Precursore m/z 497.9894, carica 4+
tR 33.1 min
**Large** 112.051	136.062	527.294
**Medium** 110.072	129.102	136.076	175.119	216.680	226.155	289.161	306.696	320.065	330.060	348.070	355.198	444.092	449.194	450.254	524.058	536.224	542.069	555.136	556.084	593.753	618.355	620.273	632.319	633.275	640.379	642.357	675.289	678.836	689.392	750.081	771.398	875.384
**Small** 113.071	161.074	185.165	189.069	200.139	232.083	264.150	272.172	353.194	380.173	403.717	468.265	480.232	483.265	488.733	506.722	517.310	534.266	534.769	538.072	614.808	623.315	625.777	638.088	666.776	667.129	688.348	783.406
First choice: LRQEIYSSHNQPSC[+57.0215]GGR
Confidence: very strong, 99%
Lower-ranked matches: n/a
Formula: C81H129N29O28S
Theoretical neutral mass: 1987.9283 Da
Share of listed intensity explained: 24%
Backbone bonds with an ion: 11 of 16
Source protein: Protein POF1B (Pof1b, Q8K4L4)
Stretches of unproven order: L1-E4
Labelled peaks: {"175.119": "y1", "289.161": "y3", "449.194": "y4", "536.224": "y5", "633.275": "y6", "875.384": "y8", "506.722": "y9++", "593.753": "y11++", "675.289": "y12++", "527.294": "b4", "264.150": "b4++", "640.379": "b5", "614.808": "b10++", "678.836": "b11++", "666.776": "y12-NH3++", "110.072": "Imm-H", "136.076": "Imm-Y"}

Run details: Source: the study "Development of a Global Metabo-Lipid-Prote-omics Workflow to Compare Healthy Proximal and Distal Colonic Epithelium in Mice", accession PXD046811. The sample was sourced from Mus musculus. Sample details: genotype: wild type; health: healthy. Proteins were cut into peptides with trypsin. Acquisition details: instrument Q Exactive HF-X, fragmentation HCD.